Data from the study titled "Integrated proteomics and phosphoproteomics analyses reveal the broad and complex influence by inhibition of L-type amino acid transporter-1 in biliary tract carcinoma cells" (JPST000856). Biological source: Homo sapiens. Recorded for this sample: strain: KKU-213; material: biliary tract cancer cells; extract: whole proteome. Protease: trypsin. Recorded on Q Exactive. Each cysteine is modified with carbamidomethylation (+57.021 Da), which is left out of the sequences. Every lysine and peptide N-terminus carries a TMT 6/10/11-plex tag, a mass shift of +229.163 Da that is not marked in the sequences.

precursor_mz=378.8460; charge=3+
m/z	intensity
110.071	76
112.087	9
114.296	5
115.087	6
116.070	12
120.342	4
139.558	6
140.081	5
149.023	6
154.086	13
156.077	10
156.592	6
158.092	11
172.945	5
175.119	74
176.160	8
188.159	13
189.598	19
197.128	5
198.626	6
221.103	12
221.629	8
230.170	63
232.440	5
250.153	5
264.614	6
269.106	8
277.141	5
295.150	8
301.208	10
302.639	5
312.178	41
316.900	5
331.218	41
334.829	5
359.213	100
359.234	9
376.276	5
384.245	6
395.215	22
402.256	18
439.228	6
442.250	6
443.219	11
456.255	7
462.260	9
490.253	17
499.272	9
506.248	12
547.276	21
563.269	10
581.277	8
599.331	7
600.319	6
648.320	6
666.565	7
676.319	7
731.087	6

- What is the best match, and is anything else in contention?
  {"EMGEM[+15.9949]HR": 0.90, "EM[+15.9949]GEMHR": 0.05}
Too few site-determining ions to place the modification firmly.

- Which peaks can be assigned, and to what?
  359.213 is b1 | 110.071 is Imm-H | 175.119 is y1 | 230.170 is intact tag | 331.218 is a1 | 312.178 is y2 | 395.215 is y3-CH4SO | 547.276 is b3 | 490.253 is b2 | 158.092 is y1-NH3 | 462.260 is a2 | 112.087 is Imm-R-NH3 | 295.150 is y2-NH3 | 581.277 is y5-CH4SO | 676.319 is b4 | 156.592 is y2²⁺ | 648.320 is a4